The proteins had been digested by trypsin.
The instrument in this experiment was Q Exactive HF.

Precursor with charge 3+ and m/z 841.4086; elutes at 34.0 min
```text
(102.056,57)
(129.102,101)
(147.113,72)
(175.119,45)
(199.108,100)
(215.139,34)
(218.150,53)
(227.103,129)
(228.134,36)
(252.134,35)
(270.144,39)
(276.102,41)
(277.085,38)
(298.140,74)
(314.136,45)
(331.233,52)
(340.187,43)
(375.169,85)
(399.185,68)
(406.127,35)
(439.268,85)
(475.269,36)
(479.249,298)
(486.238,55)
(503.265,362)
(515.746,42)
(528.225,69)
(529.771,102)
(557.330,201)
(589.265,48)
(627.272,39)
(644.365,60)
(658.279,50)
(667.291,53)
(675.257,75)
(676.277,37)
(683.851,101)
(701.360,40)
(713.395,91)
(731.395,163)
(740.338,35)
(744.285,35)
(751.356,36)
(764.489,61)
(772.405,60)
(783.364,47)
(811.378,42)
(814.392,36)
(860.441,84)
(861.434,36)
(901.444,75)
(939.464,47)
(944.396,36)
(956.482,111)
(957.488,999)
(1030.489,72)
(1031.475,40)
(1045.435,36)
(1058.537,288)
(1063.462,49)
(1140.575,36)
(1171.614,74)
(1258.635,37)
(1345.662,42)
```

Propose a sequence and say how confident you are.
KM(ox)QVPTAEEM(ox)SSLTPESSPELAK (confidence 0.99)

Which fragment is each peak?
957.488: y_9, 503.265: b_4, 479.249: y_9^2, 1058.537: y_10, 557.330: y_5, 731.395: y_7, 227.103: int(PE), 529.771: y_10^2, 129.102: y_1-H2O, 199.108: int(PT), 375.169: int(M(ox)QV), 439.268: b_4-CH4SO, 860.441: y_8, 901.444: b_8, 1171.614: y_11, 1030.489: b_9, 147.113: y_1, 399.185: int(PTAE), 644.365: y_6, 772.405: b_7, 102.056: E immonium, 486.238: b_4-NH3, 667.291: b_12-H2O^2, 218.150: y_2, 331.233: y_3, 589.265: b_10^2, 783.364: b_14^2, 314.136: int(PES), 340.187: int(PEL), 811.378: y_15^2, 515.746: b_9^2, 276.102: int(M(ox)Q), 701.360: b_6, 270.144: int(PTA), 277.085: int(EM(ox)), 1258.635: y_12, 228.134: int(QV), 475.269: a_4, 406.127: int(EEM(ox)), 252.134: b_4^2, 215.139: int(LT)

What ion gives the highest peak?
That peak, m/z 957.488, is y_9: the last 9 residues (PESSPELAK), charge 1+.

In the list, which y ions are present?
y1, y2, y3, y5, y6, y7, y8, y9, y10, y11, y12 and y15.

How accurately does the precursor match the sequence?
The theoretical m/z is 841.4049, which gives an error of +4.4 ppm.